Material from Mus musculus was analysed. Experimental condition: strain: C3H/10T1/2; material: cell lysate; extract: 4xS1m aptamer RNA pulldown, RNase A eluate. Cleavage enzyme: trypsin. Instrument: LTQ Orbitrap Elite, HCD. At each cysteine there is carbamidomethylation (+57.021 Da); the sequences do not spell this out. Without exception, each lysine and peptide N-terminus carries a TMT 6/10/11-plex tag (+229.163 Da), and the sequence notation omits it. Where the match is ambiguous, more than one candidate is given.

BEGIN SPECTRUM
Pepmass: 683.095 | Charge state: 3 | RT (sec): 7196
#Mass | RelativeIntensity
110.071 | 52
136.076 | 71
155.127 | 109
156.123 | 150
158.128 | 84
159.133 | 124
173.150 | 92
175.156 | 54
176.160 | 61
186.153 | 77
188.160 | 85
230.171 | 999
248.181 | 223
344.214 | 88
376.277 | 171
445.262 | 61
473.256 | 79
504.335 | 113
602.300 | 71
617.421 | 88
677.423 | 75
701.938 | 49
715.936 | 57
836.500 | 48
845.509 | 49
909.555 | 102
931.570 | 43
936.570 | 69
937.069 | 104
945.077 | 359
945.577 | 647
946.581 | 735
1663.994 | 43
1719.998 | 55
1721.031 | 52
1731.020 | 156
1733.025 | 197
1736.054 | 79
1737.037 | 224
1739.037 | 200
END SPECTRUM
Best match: NEEKNKLQK
Certainty: high
Modifications: only the fixed ones
Chemical formula: C79[13C]16H163N19[15N]4O25
Calculated monoisotopic mass: 2046.2609 Da
Share of listed intensity explained: 30%
Bond coverage: 6 of 8
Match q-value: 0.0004
Source protein: Myb-binding protein 1A (Mybbp1a, Q7TPV4)
Location: 807-815
Order taken from the database: K4-K6
Interpreted peaks: 230.17 = cleaved tag, 344.21 = b1, 376.28 = y1, 445.26 = a2, 473.26 = b2, 504.34 = y2, 602.30 = b3, 617.42 = y3, 677.42 = precursor-NH3+++, 715.94 = b6++, 836.50 = b8++